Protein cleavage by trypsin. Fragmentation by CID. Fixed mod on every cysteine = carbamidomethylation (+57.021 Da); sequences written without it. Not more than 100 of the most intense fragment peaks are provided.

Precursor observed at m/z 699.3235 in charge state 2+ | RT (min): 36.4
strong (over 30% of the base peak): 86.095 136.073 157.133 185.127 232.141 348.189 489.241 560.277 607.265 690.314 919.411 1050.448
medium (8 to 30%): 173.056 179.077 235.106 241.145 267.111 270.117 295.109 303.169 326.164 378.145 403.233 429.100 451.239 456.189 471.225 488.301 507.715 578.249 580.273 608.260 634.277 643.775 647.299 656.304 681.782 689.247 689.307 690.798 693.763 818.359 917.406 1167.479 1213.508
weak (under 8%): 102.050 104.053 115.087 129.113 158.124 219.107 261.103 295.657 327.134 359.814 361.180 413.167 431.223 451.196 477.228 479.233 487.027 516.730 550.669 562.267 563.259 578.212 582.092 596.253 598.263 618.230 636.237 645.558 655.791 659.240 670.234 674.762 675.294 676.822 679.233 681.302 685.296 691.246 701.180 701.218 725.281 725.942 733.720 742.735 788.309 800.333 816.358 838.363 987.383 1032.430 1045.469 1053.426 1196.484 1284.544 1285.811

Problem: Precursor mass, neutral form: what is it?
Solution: 1396.632 Da, from (m/z − 1.00728) × 2.

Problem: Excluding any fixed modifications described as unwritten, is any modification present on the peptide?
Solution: No, nothing to report.

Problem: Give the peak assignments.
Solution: imm(L/I) = 86.095; imm(M) = 104.053; imm(R) = 129.113; imm(Y) = 136.073; a2 = 157.133; b2 = 185.127; y2 = 232.141; int. AY = 235.106; int. YM = 295.109; b3 = 348.189; y3 = 361.180; y8-H2O(2+) = 451.196; a4 = 451.239; y4-H2O = 471.225; b4 = 479.233; y4 = 489.241; y9-H2O(2+) = 516.730; y5 = 560.277; b5-H2O = 562.267; b5 = 580.273; y10-H2O(2+) = 598.263; y10(2+) = 607.265; p-H2O(2+) = 690.314; p-NH3(2+) = 690.798; y7 = 818.359; b7 = 838.363; y8 = 919.411; y9-H2O = 1032.430; y9 = 1050.448; y10-NH3 = 1196.484; y10 = 1213.508; y11 = 1284.544

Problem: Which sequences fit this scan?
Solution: LAYMTEEAQEGR
Match confidence: 0.99

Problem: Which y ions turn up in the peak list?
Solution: y2, y3, y4, y5, y7, y8, y9, y10 and y11.

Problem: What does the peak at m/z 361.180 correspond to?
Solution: The signal at m/z 361.180 corresponds to y3, namely the last 3 residues (EGR), charge 1+.

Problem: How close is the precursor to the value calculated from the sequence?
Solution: Compared with the calculated m/z (699.3219), the error amounts to +2.3 ppm.

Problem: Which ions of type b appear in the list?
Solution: b2, b3, b4, b5 and b7.